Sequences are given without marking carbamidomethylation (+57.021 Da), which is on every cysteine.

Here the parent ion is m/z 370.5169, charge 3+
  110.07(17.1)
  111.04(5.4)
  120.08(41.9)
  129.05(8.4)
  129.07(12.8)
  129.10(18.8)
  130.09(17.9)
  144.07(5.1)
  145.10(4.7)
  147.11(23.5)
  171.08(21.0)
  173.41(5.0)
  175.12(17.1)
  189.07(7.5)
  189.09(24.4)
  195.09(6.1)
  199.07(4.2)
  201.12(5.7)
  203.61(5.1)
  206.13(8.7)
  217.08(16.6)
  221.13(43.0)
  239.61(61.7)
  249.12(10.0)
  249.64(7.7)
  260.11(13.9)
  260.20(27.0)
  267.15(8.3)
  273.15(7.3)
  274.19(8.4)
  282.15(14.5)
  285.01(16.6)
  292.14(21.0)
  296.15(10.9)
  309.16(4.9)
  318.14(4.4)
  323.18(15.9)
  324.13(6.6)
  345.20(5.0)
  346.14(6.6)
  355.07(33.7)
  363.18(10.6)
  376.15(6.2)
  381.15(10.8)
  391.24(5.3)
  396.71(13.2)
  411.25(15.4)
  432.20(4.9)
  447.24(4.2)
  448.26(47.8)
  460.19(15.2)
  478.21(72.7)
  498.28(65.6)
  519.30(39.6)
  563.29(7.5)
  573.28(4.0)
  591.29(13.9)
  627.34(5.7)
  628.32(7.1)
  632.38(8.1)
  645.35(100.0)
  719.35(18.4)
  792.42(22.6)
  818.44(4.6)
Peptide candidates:
- TDTFFSHVR [almost certain]
Formula: C50H72N14O15
Intensity explained: 36%
Bonds covered: 7 of 8
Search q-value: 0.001
Observed mass: 1108.529 Da
Residues whose order the peaks leave open: T1-D2
Peaks accounted for: imm. H at 110.07 | imm. F at 120.08 | y1 at 175.12 | a2 at 189.09 | b2-H2O at 199.07 | y3^2 at 206.13 | b2 at 217.08 | y4^2 at 249.64 | y2 at 274.19 | y5^2 at 323.18 | y6^2 at 396.71 | y3 at 411.25 | y7^2 at 447.24 | y4 at 498.28 | y5-H2O at 627.34 | y5-NH3 at 628.32 | y5 at 645.35 | y6 at 792.42

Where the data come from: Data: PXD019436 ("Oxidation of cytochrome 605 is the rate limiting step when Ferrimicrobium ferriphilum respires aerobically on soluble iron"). The analysed material came from Ferrimicrobium acidiphilum DSM 19497. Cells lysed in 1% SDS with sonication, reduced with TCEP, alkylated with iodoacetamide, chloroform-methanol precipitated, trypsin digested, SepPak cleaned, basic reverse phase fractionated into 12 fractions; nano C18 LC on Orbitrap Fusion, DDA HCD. The sample: strain: DSM 19497; material: cells. Proteolysis: trypsin. Data were collected with HCD fragmentation on Orbitrap Fusion.